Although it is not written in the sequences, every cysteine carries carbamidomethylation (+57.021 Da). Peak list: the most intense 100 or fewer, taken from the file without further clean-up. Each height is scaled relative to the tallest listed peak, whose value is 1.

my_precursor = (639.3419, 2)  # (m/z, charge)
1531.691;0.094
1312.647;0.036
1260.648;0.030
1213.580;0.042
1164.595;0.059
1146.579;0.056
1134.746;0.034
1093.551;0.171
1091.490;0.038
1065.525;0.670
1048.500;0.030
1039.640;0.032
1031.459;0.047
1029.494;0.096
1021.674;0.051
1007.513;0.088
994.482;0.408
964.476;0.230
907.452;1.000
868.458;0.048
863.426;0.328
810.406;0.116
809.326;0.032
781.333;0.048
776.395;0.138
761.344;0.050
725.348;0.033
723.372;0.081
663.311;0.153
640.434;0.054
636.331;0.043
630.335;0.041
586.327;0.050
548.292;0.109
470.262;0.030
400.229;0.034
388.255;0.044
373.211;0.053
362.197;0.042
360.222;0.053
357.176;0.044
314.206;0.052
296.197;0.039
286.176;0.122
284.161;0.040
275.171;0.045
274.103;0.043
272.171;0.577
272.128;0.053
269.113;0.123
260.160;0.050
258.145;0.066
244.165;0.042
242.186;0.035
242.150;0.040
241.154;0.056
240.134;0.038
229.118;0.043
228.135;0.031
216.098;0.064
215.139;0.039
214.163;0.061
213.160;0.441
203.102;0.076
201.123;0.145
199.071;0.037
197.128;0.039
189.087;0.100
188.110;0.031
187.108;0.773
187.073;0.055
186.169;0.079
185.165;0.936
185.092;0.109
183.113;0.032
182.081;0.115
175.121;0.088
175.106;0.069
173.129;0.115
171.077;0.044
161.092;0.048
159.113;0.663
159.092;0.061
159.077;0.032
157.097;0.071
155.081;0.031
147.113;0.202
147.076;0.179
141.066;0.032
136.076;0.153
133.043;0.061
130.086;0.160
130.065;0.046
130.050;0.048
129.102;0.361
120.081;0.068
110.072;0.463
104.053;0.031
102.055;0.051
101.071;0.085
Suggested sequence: IVTTSLDCLQK - confident
Modified residues: only the fixed ones
Molecular formula: C54H96N14O19S
Calculated monoisotopic mass: 1276.6697 Da
Error: -0.3 ppm
Bonds covered: 9 of 10
Source protein: SEC7 domain-containing protein (NEMVEDRAFT_v1g102625, A7S350)
Protein's organism: Nematostella vectensis
Fragment assignments: 101.071 is imm(Q), 129.102 is y1-H2O, 130.086 is y1-NH3, 133.043 is imm(C(cam)), 147.113 is y1, 185.165 is a2, 186.169 is a2 13C, 213.160 is b2, 214.163 is b2 13C, 258.145 is y2-NH3, 275.171 is y2, 296.197 is b3-H2O, 314.206 is b3, 388.255 is y3, 630.335 is p-H2O++, 663.311 is y5, 776.395 is y6, 863.426 is y7, 964.476 is y8, 1048.500 is y9-NH3, 1065.525 is y9, 1146.579 is y10-H2O, 1164.595 is y10

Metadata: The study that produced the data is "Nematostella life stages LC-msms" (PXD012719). Sampled organism(s): Nematostella vectensis. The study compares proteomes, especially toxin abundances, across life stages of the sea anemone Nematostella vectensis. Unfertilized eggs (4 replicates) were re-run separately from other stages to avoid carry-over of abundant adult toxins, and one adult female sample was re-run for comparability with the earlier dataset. Enzyme: trypsin. Measured on Q Exactive. Fragment m/z values are singly charged equivalents where a charge could be assigned, and as recorded otherwise.